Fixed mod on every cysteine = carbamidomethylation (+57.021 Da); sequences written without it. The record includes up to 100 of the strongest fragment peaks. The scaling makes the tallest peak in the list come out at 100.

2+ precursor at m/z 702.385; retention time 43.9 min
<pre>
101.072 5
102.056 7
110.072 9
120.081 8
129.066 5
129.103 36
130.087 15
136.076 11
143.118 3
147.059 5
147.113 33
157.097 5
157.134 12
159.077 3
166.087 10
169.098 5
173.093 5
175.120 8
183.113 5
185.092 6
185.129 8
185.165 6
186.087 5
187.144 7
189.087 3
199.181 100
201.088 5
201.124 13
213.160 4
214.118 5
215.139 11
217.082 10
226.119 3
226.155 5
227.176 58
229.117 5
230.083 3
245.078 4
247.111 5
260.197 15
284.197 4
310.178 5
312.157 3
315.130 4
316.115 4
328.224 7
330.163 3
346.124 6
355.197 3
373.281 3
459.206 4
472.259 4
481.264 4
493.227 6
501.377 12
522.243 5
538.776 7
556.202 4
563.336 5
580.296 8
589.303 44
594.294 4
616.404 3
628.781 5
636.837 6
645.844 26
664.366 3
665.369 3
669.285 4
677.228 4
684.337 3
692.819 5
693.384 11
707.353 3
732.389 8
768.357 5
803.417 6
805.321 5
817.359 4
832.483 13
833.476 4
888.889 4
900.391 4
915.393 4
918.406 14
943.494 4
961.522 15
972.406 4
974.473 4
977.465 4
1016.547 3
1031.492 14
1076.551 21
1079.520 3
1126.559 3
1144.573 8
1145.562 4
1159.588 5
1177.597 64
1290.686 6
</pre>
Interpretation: ILTDEESDKILK
Confidence: 99%
Next best: none
PTMs: none | Formula: C61H106N14O23 | Matched intensity: 64% | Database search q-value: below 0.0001 | Protein: Proteasome subunit alpha type (Esi_0056_0116, D8LQ20) | Position in protein: 226-237 | Residues whose order the peaks leave open: E6-S7
What each peak is:
a2	199.181
y10	1177.597
b2	227.176
y10^2	589.303
y1-H2O	129.103
y1	147.113
y11^2	645.844
y9	1076.551
y8	961.522
y2	260.197
y1-NH3	130.087
b9	1031.492
y7	832.483
y4	501.377
precursor-H2O^2	693.384
int. LT	215.139
int. TD	217.082
b10	1144.573
y10-H2O^2	580.296
immonium E	102.056
b3	328.224
y9^2	538.776
int. LT-CO	187.144
y11-H2O^2	636.837
int. TDE	346.124
y11	1290.686
y10-H2O	1159.588
y8-H2O^2	472.259
y8^2	481.264
int. LTDE	459.206
int. DE	245.078
b10-H2O	1126.559
y3	373.281
int. TD-CO	189.087
y5	616.404

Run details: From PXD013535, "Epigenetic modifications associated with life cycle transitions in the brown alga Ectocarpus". The sample was obtained from Ectocarpus siliculosus. The sample: strain: Ec32; material: histones from isolated nuclei; extract: acid-extracted histones, SDS-PAGE gel band, protease digest. Protease: trypsin. For these measurements the instrument was Q Exactive HF-X and fragmentation was done by HCD.